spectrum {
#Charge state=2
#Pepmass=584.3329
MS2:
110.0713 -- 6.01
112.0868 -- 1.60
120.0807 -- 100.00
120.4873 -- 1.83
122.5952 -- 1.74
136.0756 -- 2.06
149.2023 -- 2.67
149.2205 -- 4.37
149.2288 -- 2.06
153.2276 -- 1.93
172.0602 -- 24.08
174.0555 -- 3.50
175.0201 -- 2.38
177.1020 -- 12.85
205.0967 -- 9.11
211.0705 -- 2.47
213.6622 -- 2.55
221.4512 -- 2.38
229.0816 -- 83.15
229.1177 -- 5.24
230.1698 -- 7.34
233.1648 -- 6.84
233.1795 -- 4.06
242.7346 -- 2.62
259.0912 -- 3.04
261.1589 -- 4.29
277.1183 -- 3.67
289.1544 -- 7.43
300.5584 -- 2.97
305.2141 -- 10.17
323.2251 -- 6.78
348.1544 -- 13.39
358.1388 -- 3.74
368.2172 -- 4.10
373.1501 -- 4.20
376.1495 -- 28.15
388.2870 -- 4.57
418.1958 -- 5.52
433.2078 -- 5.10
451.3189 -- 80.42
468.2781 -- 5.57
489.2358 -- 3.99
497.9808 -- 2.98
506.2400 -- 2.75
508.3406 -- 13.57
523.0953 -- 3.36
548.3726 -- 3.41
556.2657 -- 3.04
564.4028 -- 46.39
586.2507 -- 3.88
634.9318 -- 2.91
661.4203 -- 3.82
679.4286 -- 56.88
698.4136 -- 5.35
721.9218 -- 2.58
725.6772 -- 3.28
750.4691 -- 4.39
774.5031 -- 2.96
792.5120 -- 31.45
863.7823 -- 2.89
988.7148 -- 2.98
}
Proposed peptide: [Acetyl]-VFEAIDK[TMTpro] - 80% or [Acetyl]-VFEADIK[TMTpro] - 15%
Two adjacent residues could be the other way round.
Fragment matches (first sequence): 451.3189 (y(1)), 679.4286 (y(3)), 750.4691 (y(4)), 289.1544 (b(2)), 418.1958 (b(3)), 489.2358 (b(4)), 661.4203 (y(3)-H2O), 261.1589 (a(2)), 348.1544 (int(FEA)), 120.0807 (imm F), 305.2141 (cleaved tag)

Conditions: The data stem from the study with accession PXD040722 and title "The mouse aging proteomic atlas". The sample was obtained from Mus musculus. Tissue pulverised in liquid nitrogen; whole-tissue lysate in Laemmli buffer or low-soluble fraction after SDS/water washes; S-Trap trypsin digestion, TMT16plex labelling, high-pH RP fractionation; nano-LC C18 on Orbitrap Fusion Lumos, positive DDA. Digestion of the proteins employed trypsin. The instrument was Orbitrap Fusion Lumos.